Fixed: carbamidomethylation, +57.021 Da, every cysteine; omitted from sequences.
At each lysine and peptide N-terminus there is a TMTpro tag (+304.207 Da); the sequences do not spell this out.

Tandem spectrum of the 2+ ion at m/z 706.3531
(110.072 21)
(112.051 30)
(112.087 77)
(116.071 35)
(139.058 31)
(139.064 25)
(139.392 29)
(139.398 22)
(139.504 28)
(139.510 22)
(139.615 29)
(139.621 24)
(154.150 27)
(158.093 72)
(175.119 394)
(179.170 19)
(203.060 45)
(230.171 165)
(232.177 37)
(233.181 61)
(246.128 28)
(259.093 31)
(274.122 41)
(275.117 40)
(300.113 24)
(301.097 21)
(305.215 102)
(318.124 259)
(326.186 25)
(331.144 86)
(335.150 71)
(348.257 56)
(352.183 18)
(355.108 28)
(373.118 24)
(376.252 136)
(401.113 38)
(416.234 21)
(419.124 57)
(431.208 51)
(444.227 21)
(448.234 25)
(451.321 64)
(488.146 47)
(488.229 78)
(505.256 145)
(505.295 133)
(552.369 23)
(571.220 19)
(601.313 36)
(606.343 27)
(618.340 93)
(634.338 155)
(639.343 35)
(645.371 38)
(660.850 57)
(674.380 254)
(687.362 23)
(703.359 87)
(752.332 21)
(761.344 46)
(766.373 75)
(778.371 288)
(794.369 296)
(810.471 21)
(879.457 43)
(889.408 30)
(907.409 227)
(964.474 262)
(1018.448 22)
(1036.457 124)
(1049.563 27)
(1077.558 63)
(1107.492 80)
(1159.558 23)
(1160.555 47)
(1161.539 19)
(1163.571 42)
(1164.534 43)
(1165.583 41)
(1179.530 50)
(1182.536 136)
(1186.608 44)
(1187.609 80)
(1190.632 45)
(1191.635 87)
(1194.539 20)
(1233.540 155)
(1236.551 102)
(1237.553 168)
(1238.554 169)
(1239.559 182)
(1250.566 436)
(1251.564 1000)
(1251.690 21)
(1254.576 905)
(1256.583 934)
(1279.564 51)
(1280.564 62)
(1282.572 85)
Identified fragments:
* 175.119 = y1
* 335.150 = y2
* 448.234 = y3
* 505.256 = y4
* 618.340 = y5
* 778.371 = y6
* 907.409 = y7
* 1036.457 = y8
* 376.252 = b1
* 505.295 = b2
* 634.338 = b3
* 794.369 = b4
* 964.474 = b6
* 1077.558 = b7
* 158.093 = y1-NH3
* 318.124 = y2-NH3
* 431.208 = y3-NH3
* 488.229 = y4-NH3
* 601.313 = y5-NH3
* 761.344 = y6-NH3
* 889.408 = y7-H2O
* 1018.448 = y8-H2O
* 348.257 = a1
* 606.343 = a3
* 766.373 = a4
* 1049.563 = a7
* 331.144 = int. CIG
* 401.113 = int. EEC-H2O
* 419.124 = int. EEC
* 444.227 = int. CIGL
* 112.087 = imm R-NH3
* 305.215 = tag ion
Interpretation: AEECIGLCR
Estimated confidence: very strong, 99%
PTMs: only the fixed ones
Theoretical neutral mass: 1410.6920 Da
Precursor error: -0.3 ppm
Share of listed intensity explained: 35%
Backbone bonds with an ion: 8 of 8
Taxon: Homo sapiens
Precursor neutral mass: 1410.692 Da
Residues whose order the peaks leave open: none

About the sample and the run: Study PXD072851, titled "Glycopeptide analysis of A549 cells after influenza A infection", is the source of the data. Proteolytic enzyme: trypsin. Note that fragmentation was by HCD.